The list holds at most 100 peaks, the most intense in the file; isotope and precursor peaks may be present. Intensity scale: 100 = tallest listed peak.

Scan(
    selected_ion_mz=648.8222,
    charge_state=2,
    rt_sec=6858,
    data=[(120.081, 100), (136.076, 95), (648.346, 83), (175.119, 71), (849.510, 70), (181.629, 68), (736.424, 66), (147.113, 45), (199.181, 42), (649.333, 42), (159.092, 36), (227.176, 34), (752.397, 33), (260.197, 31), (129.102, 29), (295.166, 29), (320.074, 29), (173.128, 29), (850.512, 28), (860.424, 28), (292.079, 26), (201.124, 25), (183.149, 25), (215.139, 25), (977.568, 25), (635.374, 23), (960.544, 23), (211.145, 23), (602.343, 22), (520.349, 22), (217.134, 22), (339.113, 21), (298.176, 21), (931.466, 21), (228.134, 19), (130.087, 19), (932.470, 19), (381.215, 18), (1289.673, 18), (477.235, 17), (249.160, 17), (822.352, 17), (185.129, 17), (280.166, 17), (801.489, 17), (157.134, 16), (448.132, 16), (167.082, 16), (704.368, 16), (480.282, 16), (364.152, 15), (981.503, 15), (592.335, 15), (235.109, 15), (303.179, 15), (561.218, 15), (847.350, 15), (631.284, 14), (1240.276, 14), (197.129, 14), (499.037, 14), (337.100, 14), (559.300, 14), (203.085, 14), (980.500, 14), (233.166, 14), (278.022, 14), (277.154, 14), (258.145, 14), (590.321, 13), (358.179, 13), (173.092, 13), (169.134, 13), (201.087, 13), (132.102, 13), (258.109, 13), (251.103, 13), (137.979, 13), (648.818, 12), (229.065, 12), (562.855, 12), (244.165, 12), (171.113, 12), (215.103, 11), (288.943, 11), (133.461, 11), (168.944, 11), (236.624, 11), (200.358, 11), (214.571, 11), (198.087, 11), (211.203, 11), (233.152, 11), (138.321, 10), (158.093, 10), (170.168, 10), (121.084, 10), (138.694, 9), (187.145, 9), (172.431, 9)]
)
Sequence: [Formyl]-C[Carbamidomethyl]MQLTDFILK 90%
Modified residues: formylation on the N-terminus and carbamidomethylation on C1
Chemical formula: C57H93N13O17S2
Precursor mass error: +3.4 ppm
Explained intensity: 29%
Backbone bonds with an ion: 7 of 9
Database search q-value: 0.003
Precursor neutral mass: 1295.630 Da
Fragment annotation: immonium F at 120.081; y7 at 849.510; y6 at 736.424; y1 at 147.113; y2 at 260.197; y1-H2O at 129.102; b2 at 320.074; y7 isotope at 850.512; a2 at 292.079; y8 at 977.568; y5 at 635.374; y8-NH3 at 960.544; y4 at 520.349; y1-NH3 at 130.087; int. LTDF at 477.235; b3 at 448.132; y8-H2O++ at 480.282; int. TDF at 364.152; b4 at 561.218; precursor++ at 648.818; immonium F isotope at 121.084

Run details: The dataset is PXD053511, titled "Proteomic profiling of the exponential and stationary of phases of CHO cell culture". Source organism: Cricetulus griseus. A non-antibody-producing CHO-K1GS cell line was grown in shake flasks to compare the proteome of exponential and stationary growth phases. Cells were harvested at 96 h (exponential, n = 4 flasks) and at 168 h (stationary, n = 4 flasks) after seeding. Sample conditions: strain: CHO-K1GS (non-antibody producing); material: cell pellet; medium: CD FortiCHO with 4 mM L-glutamine; treatment: cycloheximide before harvest; dose: 100 µg/ml for 5 min; time: 96 h (exponential phase). Enzyme used for proteolysis: trypsin. Spectra from Orbitrap Eclipse, fragmentation method HCD.